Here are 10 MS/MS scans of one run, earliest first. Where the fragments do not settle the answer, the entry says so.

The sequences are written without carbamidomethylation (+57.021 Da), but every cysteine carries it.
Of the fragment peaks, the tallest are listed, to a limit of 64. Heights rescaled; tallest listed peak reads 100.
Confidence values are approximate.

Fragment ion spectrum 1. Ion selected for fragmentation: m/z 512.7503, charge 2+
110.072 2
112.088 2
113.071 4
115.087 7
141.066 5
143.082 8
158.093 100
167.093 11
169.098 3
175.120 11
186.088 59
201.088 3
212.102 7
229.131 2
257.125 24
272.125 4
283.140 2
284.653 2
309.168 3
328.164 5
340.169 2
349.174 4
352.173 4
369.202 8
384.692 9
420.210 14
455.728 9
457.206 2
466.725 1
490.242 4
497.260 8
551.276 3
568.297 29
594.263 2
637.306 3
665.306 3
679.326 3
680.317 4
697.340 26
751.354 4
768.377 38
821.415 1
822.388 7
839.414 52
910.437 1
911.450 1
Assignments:
  110.072 Imm-H
  112.088 Imm-R-NH3
  115.087 AA-CO internal
  143.082 AA internal
  158.093 a2
  175.120 y1
  186.088 b2
  201.088 AE internal
  229.131 a3
  257.125 b3
  272.125 AAE internal
  284.653 y5++
  328.164 b4
  340.169 y6-H2O++
  349.174 y6++
  384.692 y7++
  420.210 y8++
  457.206 b5
  568.297 y5
  679.326 y6-H2O
  680.317 y6-NH3
  697.340 y6
  751.354 y7-NH3
  768.377 y7
  822.388 y8-NH3
  839.414 y8
Ranked matches:
1) GQAAEGHQAR: 0.75
2) anything else: 0.25

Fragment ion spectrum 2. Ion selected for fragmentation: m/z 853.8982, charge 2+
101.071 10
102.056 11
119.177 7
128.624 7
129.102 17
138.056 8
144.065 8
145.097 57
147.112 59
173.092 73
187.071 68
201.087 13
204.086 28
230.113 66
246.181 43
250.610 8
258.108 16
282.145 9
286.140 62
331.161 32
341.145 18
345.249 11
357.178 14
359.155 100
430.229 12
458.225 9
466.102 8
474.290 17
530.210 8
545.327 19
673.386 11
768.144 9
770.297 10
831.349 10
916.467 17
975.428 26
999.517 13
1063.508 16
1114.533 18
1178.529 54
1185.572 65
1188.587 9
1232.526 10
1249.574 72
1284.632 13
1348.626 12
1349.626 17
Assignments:
  101.071 Imm-Q
  102.056 Imm-E
  129.102 y1-H2O
  145.097 a2
  147.112 y1
  173.092 b2
  187.071 GE internal
  201.087 AE internal
  230.113 b3
  246.181 y2
  258.108 EQ internal
  286.140 GEV internal
  331.161 a4
  341.145 b4-H2O
  345.249 y3
  357.178 AGEV internal
  359.155 b4
  430.229 a5
  458.225 b5
  474.290 y4
  545.327 y5
  673.386 y6
  916.467 y8
  1063.508 y9
  1114.533 y10-CH4SO
  1178.529 y10
  1185.572 y11-CH4SO
  1249.574 y11
  1284.632 y12-CH4SO
  1348.626 y12
  1349.626 y12 iso1
Ranked matches:
1) TAGEVADM[Oxidation]NEQAEVVK: 0.99
Error: -0.6 ppm
Backbone bonds with an ion: 13 of 15
Source protein: STI1 domain-containing protein (D9Q98_001156, A0A9D4TZP3)

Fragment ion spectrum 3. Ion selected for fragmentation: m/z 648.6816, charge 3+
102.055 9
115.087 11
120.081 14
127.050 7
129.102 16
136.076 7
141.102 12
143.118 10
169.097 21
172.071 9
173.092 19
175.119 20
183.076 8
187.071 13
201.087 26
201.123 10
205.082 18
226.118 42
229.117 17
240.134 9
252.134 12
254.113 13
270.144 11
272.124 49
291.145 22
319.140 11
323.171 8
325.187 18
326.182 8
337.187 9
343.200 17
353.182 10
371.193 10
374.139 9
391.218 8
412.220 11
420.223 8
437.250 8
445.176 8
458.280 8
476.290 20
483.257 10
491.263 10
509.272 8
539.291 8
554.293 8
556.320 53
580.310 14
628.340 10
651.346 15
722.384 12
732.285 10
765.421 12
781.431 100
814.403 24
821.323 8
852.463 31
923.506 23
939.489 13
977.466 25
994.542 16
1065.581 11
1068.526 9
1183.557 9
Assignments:
  102.055 a1
  141.102 PA-CO internal
  169.097 PA internal
  173.092 a2
  175.119 y1
  183.076 b2-H2O
  201.087 b2
  226.118 PQ internal
  240.134 APA internal
  252.134 PAT-H2O internal
  254.113 b3-H2O
  270.144 PAT internal
  272.124 b3
  323.171 PQP internal
  337.187 PAPA internal
  343.200 a4
  353.182 b4-H2O
  371.193 b4
  391.218 y8++
  412.220 PATAA internal
  483.257 PATAAA internal
  509.272 PAPATA internal
  556.320 y6
  781.431 y8
  852.463 y9
  923.506 y10
  994.542 y11
  1065.581 y12
Ranked matches:
1) EAAVPAPATAAAAAPQPAAAAR: 0.99
Error: +0.3 ppm
Backbone bonds with an ion: 10 of 21
Source protein: Uncharacterized protein (D9Q98_008196, A0A9D4YTB7)

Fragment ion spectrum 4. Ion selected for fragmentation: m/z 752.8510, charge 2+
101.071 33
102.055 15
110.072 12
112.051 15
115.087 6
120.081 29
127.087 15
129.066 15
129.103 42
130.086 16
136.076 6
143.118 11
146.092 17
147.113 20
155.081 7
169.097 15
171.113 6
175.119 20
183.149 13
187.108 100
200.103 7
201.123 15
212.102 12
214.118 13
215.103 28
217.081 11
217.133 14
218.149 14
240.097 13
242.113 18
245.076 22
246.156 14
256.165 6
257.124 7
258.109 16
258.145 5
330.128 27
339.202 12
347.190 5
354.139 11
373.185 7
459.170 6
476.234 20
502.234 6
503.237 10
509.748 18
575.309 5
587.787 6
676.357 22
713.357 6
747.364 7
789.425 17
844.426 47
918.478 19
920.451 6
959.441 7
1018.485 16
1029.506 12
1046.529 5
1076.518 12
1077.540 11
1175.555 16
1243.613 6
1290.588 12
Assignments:
  101.071 Imm-Q
  102.055 Imm-E
  129.103 y1-H2O
  130.086 y1-NH3
  147.113 y1
  187.108 a2
  201.123 y2-NH3
  215.103 b2
  218.149 y2
  330.128 b3
  347.190 y3
  459.170 b4
  476.234 y4
  575.309 y5
  676.357 y6
  789.425 y7
  918.478 y8
  1029.506 y9-NH3
  1046.529 y9
  1290.588 y11
Ranked matches:
1) DVDEQELTVEEAK: 0.99
Error: -4.4 ppm
Backbone bonds with an ion: 11 of 12
Source protein: TOG domain-containing protein (D9Q98_006396, A0A9D4YV99)

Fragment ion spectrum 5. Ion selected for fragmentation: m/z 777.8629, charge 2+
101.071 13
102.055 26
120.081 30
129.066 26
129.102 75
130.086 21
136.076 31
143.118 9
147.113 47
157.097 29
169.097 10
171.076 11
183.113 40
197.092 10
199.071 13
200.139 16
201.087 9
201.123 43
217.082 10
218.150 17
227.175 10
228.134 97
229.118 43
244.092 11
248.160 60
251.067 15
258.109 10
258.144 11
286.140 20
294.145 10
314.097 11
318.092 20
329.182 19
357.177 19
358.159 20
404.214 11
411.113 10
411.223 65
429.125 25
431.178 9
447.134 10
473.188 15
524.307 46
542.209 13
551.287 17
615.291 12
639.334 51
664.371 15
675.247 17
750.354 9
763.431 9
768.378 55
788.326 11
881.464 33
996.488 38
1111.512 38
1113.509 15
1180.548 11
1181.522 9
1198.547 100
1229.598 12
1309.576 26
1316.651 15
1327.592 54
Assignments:
  101.071 a2
  102.055 Imm-E
  129.066 b2
  129.102 y1-H2O
  130.086 y1-NH3
  136.076 Imm-Y
  147.113 y1
  157.097 GV internal
  199.071 ES-H2O internal
  200.139 a3
  201.123 VE-CO internal
  217.082 ES internal
  228.134 b3
  229.118 VE internal
  248.160 y2
  286.140 GVE internal
  318.092 SDD internal
  329.182 a4
  357.177 b4
  358.159 DLE internal
  411.223 y3
  431.178 VESD internal
  447.134 ESDD internal
  473.188 DDLE internal
  524.307 y4
  639.334 y5
  768.378 y6
  881.464 y7
  996.488 y8
  1111.512 y9
  1181.522 y10-NH3
  1198.547 y10
  1309.576 y11-H2O
  1327.592 y11
Ranked matches:
1) AGVESDDLEDLYTK: 0.99
Error: +1.0 ppm
Backbone bonds with an ion: 12 of 13
Source protein: Large ribosomal subunit protein uL18 C-terminal eukaryotes domain-containing protein (D9Q98_009980, A0A9D4TFV9)

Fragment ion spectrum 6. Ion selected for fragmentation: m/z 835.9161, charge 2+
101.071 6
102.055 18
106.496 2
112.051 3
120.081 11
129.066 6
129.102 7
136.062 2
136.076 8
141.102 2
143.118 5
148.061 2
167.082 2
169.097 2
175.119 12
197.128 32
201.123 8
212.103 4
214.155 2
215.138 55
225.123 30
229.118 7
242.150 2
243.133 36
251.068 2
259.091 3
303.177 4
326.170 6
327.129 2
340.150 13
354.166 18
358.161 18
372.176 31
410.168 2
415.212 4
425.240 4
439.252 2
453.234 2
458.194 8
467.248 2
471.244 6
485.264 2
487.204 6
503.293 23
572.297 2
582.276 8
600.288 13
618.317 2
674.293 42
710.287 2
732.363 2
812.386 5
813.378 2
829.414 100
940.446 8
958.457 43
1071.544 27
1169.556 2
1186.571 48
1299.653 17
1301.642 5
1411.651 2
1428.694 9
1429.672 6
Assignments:
  101.071 Imm-Q
  102.055 a1
  175.119 y1
  201.123 TV internal
  212.103 PN internal
  215.138 a2
  225.123 b2-H2O
  229.118 ID internal
  243.133 b2
  303.177 y2
  327.129 PND internal
  340.150 EID-H2O internal
  354.166 b3-H2O
  358.161 EID internal
  372.176 b3
  415.212 y7++
  467.248 b4-H2O
  471.244 IEID internal
  485.264 b4
  503.293 y4
  582.276 b5-H2O
  600.288 b5
  618.317 y5
  732.363 y6
  812.386 y7-NH3
  829.414 y7
  940.446 y8-H2O
  958.457 y8
  1071.544 y9
  1186.571 y10
  1299.653 y11
  1428.694 y12
Ranked matches:
1) EIEIDIEPNDTVQR: 0.99
Error: +1.0 ppm
Backbone bonds with an ion: 11 of 13
Source protein: Polyubiquitin (D9Q98_006224, A0A9D4Z0P0)

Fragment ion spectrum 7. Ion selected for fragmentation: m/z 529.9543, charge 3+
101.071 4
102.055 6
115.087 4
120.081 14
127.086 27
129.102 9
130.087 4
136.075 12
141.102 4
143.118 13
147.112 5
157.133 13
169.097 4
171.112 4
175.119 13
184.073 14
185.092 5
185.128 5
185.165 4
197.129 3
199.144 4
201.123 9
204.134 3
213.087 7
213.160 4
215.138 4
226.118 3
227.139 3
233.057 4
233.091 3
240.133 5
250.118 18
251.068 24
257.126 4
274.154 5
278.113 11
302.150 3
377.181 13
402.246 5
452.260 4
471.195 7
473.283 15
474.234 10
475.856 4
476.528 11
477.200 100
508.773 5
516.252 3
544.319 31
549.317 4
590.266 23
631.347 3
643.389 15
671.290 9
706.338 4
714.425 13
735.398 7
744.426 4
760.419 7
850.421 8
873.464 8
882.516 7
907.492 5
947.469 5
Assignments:
  136.075 Imm-Y
  175.119 y1
  240.133 PAA internal
  250.118 a2
  257.126 AAN internal
  278.113 b2
  377.181 b3
  402.246 y3
  473.283 y4
  544.319 y5
  643.389 y6
  706.338 b6
  714.425 y7
  882.516 y9
Ranked matches:
1) NYVLTDPAAVAANLR: 0.99
Error: -0.4 ppm
Backbone bonds with an ion: 9 of 14
Source protein: Lipoxygenase (D9Q98_005626, A0A9D4TMF3)

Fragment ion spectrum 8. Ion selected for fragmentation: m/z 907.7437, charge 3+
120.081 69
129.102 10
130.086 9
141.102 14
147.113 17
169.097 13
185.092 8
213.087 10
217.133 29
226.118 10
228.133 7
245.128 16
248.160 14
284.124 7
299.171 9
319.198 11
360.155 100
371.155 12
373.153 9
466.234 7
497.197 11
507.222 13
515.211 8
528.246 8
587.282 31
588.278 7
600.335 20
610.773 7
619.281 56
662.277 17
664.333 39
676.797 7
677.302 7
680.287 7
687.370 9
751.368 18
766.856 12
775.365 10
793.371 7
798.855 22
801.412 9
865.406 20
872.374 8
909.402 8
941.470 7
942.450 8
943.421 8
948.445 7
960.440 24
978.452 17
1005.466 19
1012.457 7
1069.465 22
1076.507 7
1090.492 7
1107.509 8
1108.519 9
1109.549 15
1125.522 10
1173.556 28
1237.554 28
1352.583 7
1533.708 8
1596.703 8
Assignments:
  120.081 Imm-F
  129.102 y1-H2O
  130.086 y1-NH3
  141.102 PA-CO internal
  147.113 y1
  169.097 PA internal
  185.092 SP internal
  213.087 b2-H2O
  217.133 FP-CO internal
  226.118 PAG internal
  228.133 LN internal
  245.128 FP internal
  248.160 y2
  284.124 DPA internal
  299.171 LNA internal
  319.198 y3
  360.155 PFD internal
  371.155 b4-H2O
  373.153 PAGM[Oxidation] internal
  466.234 y4
  507.222 FPFD internal
  515.211 b6-H2O
  528.246 PFDPA internal
  587.282 y12-CH4SO++
  600.335 y6-CH4SO
  610.773 y12-NH3++
  619.281 y12++
  662.277 b7-H2O
  664.333 y6
  676.797 y13++
  677.302 y13++ iso1
  680.287 b7
  687.370 y7-CH4SO
  751.368 y7
  766.856 y15-CH4SO++
  775.365 b8-H2O
  793.371 b8
  798.855 y15++
  801.412 y8-CH4SO
  865.406 y8
  948.445 y9-CH4SO
  960.440 b10-H2O
  978.452 b10
  1005.466 y10-CH4SO
  1069.465 y10
  1076.507 y11-CH4SO
  1107.509 b11-H2O
  1108.519 b11-H2O iso1
  1125.522 b11
  1173.556 y12-CH4SO
  1237.554 y12
  1352.583 y13
  1596.703 y15
Ranked matches:
1) ETGTSGFLNAFPFDPAGM[Oxidation]NSPTM[Oxidation]ATK: 0.99
Error: -0.2 ppm
Backbone bonds with an ion: 14 of 25
Source protein: Chlorophyll a-b binding protein, chloroplastic (D9Q98_008434, A0A9D4TGQ1)

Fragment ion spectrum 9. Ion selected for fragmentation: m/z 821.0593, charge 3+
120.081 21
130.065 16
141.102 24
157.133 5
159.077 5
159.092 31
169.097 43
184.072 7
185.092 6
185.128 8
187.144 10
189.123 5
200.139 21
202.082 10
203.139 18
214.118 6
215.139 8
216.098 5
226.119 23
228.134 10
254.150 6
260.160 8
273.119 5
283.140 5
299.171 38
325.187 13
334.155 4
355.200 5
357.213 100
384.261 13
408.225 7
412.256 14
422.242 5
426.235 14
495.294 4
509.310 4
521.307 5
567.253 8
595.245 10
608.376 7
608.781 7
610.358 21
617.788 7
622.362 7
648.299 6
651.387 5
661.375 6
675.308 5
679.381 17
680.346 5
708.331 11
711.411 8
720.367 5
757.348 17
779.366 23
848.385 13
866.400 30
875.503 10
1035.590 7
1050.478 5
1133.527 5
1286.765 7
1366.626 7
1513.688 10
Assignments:
  120.081 Imm-F
  159.092 Imm-W
  185.128 y2-H2O
  200.139 a2
  203.139 y2
  228.134 b2
  273.119 NSA internal
  567.253 a5
  595.245 b5
  617.788 b12-H2O++
  648.299 PSTTNF internal
  708.331 b6
  757.348 b14++
  779.366 b7
  848.385 b8-H2O
  866.400 b8
  1050.478 b10
  1133.527 b11-H2O
  1366.626 b13
  1513.688 b14
Ranked matches:
1) NLDDHLASPSTTNFWVNSASTLA: 0.90
Error: +0.1 ppm
Backbone bonds with an ion: 9 of 22
Source protein: Chlorophyll a-b binding protein, chloroplastic (D9Q98_001760, A0A9D4TV63)

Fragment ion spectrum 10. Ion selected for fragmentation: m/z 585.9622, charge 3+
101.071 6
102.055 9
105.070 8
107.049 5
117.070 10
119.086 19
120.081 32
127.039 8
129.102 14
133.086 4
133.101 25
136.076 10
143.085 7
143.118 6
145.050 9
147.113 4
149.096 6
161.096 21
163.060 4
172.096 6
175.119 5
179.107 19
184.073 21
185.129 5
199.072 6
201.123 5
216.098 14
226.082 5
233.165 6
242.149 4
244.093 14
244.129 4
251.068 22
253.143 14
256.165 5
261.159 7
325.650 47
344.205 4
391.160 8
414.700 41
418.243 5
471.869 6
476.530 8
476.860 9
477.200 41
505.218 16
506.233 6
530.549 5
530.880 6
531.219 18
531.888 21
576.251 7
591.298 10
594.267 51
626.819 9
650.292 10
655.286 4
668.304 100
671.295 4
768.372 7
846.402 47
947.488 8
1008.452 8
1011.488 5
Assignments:
  102.055 Imm-E
  120.081 Imm-F
  175.119 y1
  216.098 a2
  226.082 b2-H2O
  244.093 b2
  391.160 b3
  591.298 y10++
  626.819 y11++
  655.286 y5
  768.372 y6
  947.488 y8-CH4SO
  1011.488 y8
Ranked matches:
1) NEFLAAVDKLDFAM[Oxidation]R: 0.90
Error: -0.8 ppm
Backbone bonds with an ion: 8 of 14
Source protein: Uncharacterized protein (D9Q98_010584, A0A9D4TQP5)

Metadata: Sample organism: Chlorella vulgaris. The study compares protein extraction from the green alga Chlorella vulgaris by classical microwave treatment and by a self-developed spark discharge (plasma), and looks at protein modifications to judge which method is gentler. Proteins were recovered from the supernatant and the pellet, processed either directly after treatment or after 2 h incubation on ice. Conditions of this sample: material: whole cells; treatment: spark discharge; extract: pellet; time: directly processed. The digesting enzyme was trypsin. The instrument was Q Exactive, and the fragmentation method was HCD.